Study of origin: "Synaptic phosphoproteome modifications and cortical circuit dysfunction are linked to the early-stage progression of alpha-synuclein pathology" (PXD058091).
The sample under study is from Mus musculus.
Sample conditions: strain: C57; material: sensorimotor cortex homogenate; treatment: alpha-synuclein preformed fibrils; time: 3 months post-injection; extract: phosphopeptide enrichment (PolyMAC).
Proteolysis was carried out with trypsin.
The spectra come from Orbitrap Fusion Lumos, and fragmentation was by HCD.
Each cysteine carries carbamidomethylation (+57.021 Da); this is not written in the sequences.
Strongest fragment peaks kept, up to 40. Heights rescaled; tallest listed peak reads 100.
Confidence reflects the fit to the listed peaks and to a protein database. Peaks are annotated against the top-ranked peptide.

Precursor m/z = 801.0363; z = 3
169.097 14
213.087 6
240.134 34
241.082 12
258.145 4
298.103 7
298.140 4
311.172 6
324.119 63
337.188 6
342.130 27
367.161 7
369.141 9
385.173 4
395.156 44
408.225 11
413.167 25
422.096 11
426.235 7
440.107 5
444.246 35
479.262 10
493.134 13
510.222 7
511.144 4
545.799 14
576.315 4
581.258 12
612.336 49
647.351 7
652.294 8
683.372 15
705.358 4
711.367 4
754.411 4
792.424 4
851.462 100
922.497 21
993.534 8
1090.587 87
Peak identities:
612.336,y5
683.372,y6 +A
754.411,y7 +A
851.462,y8 +P
426.235,y8 2+
922.497,y9 +A
213.087,b2 +DP
1090.587,y11-H3PO4
545.799,y11-H3PO4 2+
Leading candidate: DPDHDPVKT(ph)KVS(ph)APAADPKPR (strong)
PTMs: phosphorylation on T9 and phosphorylation on S12; Intensity explained: 42%; Bond coverage: 6 of 20; Protein: cAMP-dependent protein kinase catalytic subunit PRKX (Prkx, Q922R0); Residues the ladder does not order: D1-P2, D3-S12, D17-R21